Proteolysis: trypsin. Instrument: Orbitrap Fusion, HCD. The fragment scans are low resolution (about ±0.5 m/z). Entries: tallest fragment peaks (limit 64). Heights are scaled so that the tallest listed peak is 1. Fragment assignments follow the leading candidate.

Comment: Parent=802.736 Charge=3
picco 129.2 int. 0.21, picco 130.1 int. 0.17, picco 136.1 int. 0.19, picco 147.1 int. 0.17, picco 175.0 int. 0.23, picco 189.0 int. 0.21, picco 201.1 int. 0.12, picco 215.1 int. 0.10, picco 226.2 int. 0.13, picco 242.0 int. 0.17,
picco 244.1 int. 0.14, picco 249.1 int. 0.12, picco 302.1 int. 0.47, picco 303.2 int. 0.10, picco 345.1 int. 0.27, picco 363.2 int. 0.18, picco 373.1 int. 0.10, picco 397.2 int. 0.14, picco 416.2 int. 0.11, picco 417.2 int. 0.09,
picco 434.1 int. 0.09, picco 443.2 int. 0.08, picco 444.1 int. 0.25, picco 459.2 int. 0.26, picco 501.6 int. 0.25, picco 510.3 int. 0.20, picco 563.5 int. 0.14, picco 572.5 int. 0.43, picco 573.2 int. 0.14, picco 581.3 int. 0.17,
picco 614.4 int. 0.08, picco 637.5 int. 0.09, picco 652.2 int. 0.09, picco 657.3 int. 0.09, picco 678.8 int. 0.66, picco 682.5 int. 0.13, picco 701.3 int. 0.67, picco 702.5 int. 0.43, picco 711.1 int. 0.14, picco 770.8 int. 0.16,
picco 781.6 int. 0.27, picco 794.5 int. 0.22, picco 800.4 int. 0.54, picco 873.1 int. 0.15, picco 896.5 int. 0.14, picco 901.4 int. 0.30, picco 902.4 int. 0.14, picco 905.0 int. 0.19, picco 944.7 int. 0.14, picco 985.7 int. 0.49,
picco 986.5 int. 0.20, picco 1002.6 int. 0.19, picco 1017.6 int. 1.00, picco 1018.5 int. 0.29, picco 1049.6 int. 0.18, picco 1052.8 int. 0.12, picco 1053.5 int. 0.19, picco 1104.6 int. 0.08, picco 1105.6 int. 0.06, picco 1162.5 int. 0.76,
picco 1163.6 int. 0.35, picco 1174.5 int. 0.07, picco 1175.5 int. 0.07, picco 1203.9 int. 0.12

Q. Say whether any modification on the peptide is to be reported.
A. Yes. To be listed: oxidation on M8.

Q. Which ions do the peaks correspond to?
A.
y1: 147.1
y9: 1002.6
y11: 1174.5
y12++: 637.5
y13++: 711.1
y16++: 905.0
y18++: 1017.6
y18+++: 678.8
y19++: 1053.5
b2: 189.0
b3: 302.1
b4: 373.1
y2-NH3: 201.1
b6-NH3: 581.3

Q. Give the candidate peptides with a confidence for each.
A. MGIAPQQM[Oxidation]LFVGDSRNDIQAAK
Confidence: 0.99

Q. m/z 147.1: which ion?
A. Assignment for m/z 147.1: y1, i.e. the last residue (K), charge 1+.